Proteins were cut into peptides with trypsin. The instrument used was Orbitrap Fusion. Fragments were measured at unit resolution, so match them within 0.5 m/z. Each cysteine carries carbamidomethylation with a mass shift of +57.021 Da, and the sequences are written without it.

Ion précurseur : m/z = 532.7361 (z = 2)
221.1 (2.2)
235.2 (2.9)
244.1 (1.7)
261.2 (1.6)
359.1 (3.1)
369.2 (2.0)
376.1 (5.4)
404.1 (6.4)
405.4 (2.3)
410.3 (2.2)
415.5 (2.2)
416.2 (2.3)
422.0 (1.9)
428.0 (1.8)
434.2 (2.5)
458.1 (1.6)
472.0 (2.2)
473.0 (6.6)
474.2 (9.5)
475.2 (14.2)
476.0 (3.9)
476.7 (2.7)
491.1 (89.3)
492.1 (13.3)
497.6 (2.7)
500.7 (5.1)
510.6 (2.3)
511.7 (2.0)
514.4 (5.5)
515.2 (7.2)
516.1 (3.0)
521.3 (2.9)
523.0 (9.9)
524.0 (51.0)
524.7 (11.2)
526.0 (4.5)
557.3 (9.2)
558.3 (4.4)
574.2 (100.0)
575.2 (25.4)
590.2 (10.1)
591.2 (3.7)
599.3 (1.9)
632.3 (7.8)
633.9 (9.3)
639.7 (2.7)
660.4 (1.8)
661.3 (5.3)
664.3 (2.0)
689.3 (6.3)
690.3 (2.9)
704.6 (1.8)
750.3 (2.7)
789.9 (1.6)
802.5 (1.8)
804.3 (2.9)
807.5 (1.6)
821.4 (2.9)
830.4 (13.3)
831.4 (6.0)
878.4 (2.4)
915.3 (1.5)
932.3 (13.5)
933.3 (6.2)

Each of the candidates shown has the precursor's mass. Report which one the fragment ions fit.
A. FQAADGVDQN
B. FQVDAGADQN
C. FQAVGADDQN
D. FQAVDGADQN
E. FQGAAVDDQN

E, that is, FQGAAVDDQN.

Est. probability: 99%
Ion assignments: 491.1 [y4], 590.2 [y5], 404.1 [b4], 475.2 [b5], 574.2 [b6], 689.3 [b7], 804.3 [b8], 932.3 [b9], 359.1 [y3-NH3], 473.0 [y4-H2O], 474.2 [y4-NH3], 557.3 [b6-NH3], 524.0 [precursor-H2O 2+], 476.0 [b5 isotope], 492.1 [y4 isotope], 558.3 [b6-NH3 isotope], 575.2 [b6 isotope], 591.2 [y5 isotope], 690.3 [b7 isotope], 933.3 [b9 isotope]